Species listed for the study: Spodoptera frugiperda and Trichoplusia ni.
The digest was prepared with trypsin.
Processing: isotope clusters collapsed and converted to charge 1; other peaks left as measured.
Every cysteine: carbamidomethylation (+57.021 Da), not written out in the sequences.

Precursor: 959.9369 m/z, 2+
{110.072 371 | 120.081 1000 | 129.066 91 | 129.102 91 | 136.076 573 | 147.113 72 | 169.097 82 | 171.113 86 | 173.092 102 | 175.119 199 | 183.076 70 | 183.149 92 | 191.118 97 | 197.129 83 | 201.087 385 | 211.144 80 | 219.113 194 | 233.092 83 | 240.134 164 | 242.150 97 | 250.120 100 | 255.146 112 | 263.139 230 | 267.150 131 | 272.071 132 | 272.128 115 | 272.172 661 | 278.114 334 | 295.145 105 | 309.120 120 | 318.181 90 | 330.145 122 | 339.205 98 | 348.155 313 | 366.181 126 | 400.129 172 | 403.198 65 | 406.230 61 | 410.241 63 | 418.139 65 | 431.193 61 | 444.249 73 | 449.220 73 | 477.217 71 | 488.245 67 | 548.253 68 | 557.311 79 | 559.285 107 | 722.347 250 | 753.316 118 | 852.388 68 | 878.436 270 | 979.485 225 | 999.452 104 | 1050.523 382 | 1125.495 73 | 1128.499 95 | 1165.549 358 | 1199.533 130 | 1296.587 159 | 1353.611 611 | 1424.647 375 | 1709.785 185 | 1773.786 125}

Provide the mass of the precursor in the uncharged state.
That works out to 1917.859 Da: (m/z − 1.00728) × 2.

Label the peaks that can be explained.
y1 at 175.12, y2 at 272.17, y4 at 488.25, y5 at 559.29, y6 at 722.35, y8 at 878.44, y9 at 979.49, y10 at 1050.52, y11 at 1165.55, y12 at 1296.59, y13 at 1353.61, y14 at 1424.65, b2 at 201.09, b3 at 348.16, y2-NH3 at 255.15, b2-H2O at 183.08, b3-H2O at 330.15, b4-H2O at 477.22, b5-H2O at 548.25, a2 at 173.09, int. AG at 129.07, int. AF-CO at 191.12, int. AF at 219.11, int. VY at 263.14, int. FF-CO at 267.15, int. FF at 295.15, int. AFF at 366.18, imm F at 120.08, imm Y at 136.08

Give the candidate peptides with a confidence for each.
1. EAFFAGMDATGVYASEPR [very high]

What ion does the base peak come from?
m/z 120.081, ion imm F, the immonium ion of phenylalanine.

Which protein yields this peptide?
Rapamycin-insensitive companion of mTOR (LOC118281623, A0A9R0E200, Spodoptera frugiperda), residues 1718 to 1735; the same sequence is also encoded elsewhere (other genes: 1).